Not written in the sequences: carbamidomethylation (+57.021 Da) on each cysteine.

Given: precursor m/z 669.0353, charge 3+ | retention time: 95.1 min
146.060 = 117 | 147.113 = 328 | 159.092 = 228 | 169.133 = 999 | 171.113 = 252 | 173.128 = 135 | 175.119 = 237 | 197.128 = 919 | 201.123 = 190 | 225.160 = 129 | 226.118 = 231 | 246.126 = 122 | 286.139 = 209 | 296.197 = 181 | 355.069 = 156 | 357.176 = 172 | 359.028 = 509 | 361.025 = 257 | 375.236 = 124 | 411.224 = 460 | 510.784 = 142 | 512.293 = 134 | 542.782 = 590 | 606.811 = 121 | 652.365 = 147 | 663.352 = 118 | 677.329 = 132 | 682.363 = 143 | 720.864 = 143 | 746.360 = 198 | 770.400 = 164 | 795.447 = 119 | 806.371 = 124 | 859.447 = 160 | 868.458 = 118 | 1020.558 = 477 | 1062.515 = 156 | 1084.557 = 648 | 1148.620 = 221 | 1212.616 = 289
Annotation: y1 175.119; y3 375.236; y4 512.293; y6 746.360; y7 859.447; y9 1084.557; y9 2+ 542.782; y11 1212.616; y11 2+ 606.811; y12 2+ 663.352; y13 2+ 720.864; y14 2+ 770.400; y16 2+ 868.458; b2 171.113; y6-CH4SO 682.363; y7-CH4SO 795.447; y9-CH4SO 1020.558; y9-CH4SO 2+ 510.784; y11-CH4SO 1148.620; internal GAP 226.118; internal DIG 286.139; internal VPV 296.197; internal DIGA 357.176; internal PVVD 411.224
Proposed peptides:
#1 LGVPVVDIGAPQLSM[Oxidation]HSIR - firm
Error: +0.7 ppm | Backbone bonds with an ion: 12 of 18 | Protein match: Aspartyl aminopeptidase (dnpep, A0A8C4I9X2) | Protein positions: 455-473 | Species: Dicentrarchus labrax | Precursor neutral mass: 2004.084 Da | Order not fixed by the main ion series: L1-G2, P4-V5, G9-A10, P11-Q12, S14-M15, S17-I18

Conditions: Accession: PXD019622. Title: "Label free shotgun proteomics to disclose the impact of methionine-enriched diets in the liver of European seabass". Sample species: Dicentrarchus labrax. Sample details: material: liver; time: 85 days of feeding. Protein cleavage by trypsin. The experiment used Q Exactive as its mass spectrometer.